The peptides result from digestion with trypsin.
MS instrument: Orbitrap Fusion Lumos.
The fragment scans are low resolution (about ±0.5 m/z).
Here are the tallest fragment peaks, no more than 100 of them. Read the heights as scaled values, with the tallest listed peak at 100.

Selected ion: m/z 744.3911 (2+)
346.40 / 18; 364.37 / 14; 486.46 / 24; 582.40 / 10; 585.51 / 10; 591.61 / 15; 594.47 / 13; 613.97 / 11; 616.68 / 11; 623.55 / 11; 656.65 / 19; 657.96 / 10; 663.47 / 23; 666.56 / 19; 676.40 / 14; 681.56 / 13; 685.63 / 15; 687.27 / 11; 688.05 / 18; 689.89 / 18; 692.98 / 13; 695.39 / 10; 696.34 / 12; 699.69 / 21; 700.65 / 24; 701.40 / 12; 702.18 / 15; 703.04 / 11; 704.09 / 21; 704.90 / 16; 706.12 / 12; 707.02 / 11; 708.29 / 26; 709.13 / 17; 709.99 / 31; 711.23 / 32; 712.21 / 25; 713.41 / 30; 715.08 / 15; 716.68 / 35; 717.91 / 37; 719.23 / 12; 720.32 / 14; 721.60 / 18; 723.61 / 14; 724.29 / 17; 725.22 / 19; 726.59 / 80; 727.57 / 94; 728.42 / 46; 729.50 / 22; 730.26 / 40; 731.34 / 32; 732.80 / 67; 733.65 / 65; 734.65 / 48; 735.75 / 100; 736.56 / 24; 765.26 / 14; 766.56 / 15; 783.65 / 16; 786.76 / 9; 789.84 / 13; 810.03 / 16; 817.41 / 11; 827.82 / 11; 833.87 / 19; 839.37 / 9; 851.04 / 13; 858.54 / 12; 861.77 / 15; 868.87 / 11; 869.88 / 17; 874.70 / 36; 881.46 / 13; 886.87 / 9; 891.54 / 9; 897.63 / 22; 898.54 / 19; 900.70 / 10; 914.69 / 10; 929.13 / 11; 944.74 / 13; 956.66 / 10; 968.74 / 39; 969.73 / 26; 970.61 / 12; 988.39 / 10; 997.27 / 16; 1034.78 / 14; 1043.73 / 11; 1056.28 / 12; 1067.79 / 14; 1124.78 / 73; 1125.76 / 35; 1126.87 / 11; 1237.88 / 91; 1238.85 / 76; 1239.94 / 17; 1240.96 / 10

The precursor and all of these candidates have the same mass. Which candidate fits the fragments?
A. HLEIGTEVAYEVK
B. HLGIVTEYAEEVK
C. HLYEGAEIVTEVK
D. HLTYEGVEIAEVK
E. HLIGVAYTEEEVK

E (HLIGVAYTEEEVK). Matched b and y ions: 2 for A, 3 for B, 3 for C, 4 for D and 8 for E.

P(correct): 98%
Ion assignments:
* 346.40 = b3-H2O
* 364.37 = b3
* 591.61 = b6
* 735.75 = precursor-H2O++
* 897.63 = y7
* 968.74 = y8
* 969.73 = y8 M+1
* 1067.79 = y9
* 1124.78 = y10
* 1125.76 = y10 M+1
* 1237.88 = y11
* 1238.85 = y11 M+1